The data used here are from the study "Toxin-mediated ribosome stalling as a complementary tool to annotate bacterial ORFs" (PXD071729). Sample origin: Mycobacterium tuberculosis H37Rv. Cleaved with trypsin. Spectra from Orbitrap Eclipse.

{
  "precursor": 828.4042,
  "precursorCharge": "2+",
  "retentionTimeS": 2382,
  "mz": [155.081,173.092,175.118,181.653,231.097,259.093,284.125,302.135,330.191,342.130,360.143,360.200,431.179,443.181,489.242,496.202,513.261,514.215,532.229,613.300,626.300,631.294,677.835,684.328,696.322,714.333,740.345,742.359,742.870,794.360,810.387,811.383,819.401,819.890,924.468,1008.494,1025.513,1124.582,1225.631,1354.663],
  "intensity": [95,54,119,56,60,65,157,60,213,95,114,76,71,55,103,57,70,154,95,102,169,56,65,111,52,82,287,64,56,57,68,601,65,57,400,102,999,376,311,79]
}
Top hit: ATEETVTLANHEANR
Est. probability: 0.99
Runners-up: none in contention
PTMs: none | Molecular formula: C67H110N22O27 | Calculated mass: 1654.7911 Da | Bonds covered: 13 of 14 | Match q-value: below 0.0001 | Residues the ladder does not order: A1-T2
Annotation: b2-H2O = 155.081 | b2 = 173.092 | y1 = 175.118 | internal-TE = 231.097 | internal-EE = 259.093 | b3-H2O = 284.125 | b3 = 302.135 | internal-TEE-H2O = 342.130 | internal-TEE = 360.143 | y3 = 360.200 | b4 = 431.179 | y4 = 489.242 | y9++ = 513.261 | b5-H2O = 514.215 | b5 = 532.229 | y5 = 626.300 | b6 = 631.294 | y12++ = 677.835 | b13++ = 684.328 | b7-H2O = 714.333 | y6 = 740.345 | y13++ = 742.359 | y7-NH3 = 794.360 | y7 = 811.383 | p-H2O++ = 819.401 | p-NH3++ = 819.890 | y8 = 924.468 | y9-NH3 = 1008.494 | y9 = 1025.513 | y10 = 1124.582 | y11 = 1225.631 | y12 = 1354.663